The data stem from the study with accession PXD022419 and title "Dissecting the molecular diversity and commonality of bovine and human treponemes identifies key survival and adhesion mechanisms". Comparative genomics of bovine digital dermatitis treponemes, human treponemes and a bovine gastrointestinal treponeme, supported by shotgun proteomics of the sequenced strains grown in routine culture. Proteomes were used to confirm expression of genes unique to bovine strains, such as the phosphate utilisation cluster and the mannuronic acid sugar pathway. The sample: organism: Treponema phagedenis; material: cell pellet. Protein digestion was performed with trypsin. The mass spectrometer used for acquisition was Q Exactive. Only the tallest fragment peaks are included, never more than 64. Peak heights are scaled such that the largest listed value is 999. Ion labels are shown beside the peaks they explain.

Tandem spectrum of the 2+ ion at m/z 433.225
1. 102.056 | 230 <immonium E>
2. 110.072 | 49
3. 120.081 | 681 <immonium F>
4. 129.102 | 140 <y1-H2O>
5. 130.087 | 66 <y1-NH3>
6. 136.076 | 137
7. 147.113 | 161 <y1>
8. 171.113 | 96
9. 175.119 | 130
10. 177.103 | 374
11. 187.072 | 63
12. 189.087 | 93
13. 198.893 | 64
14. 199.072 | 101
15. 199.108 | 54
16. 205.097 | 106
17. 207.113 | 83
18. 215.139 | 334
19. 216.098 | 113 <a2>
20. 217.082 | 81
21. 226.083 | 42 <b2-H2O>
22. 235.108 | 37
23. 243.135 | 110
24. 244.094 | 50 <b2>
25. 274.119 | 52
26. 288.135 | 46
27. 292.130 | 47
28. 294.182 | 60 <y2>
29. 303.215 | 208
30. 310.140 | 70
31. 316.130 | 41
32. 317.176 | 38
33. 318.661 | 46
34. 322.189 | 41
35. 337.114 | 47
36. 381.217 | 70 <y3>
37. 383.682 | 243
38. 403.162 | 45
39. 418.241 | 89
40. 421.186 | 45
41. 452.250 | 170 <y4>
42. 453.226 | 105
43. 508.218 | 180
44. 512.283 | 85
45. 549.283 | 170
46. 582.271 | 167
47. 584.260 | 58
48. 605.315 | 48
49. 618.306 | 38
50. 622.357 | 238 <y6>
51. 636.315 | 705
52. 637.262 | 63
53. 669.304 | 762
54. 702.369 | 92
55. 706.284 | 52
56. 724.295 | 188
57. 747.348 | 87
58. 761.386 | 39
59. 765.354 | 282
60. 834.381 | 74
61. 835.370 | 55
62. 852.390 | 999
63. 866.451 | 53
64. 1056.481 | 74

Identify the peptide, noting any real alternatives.
NEGIASFK
Assignment confidence: 99%
Runners-up: none close
Likely co-fragmented peptide: LEGFSESMDRK [z=3] - 243.135 b2, 303.215 y2, 418.241 y3, 549.283 y4, 636.315 y5, 765.354 y6, 852.390 y7, 1056.481 y9